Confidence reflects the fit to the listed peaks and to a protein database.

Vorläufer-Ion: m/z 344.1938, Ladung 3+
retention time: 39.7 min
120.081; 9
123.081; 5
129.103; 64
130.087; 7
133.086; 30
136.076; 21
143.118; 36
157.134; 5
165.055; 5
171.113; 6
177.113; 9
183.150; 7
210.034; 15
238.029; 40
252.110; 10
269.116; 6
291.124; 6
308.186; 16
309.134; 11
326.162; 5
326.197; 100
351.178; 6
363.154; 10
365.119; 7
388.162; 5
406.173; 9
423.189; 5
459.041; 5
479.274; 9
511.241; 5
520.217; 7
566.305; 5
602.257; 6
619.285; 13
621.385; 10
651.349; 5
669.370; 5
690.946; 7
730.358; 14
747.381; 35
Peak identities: 269.116 y2 +SY; 406.173 y3 +H; 520.217 y4 +N; 619.285 y5 +V; 747.381 y6 +K; 388.162 y3-H2O; 602.257 y5-NH3; 730.358 y6-NH3; 157.134 a2; 351.178 VNH internal; 479.274 KVNH internal; 136.076 immonium Y
Matches:
1) IAVKVNHSY 99%
Mods: none | Chemical formula: C47H75N13O13 | Calculated mass: 1029.5607 Da | Source protein: E3 SUMO-protein ligase PIAS4 (PIAS4, Q8N2W9) | Protein positions: 212-220 | Species: Homo sapiens | Order taken from the database: I1-V3, S8-Y9

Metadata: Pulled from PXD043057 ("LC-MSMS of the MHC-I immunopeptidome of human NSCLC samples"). The biological material was derived from Homo sapiens. Sample conditions: material: lung tumor tissue; clinical group: non-small cell lung carcinoma; extract: MHC class I immunoprecipitation (W6/32), eluted peptides. The peptides were not produced by a protease digestion step. Instrument of acquisition: orbitrap.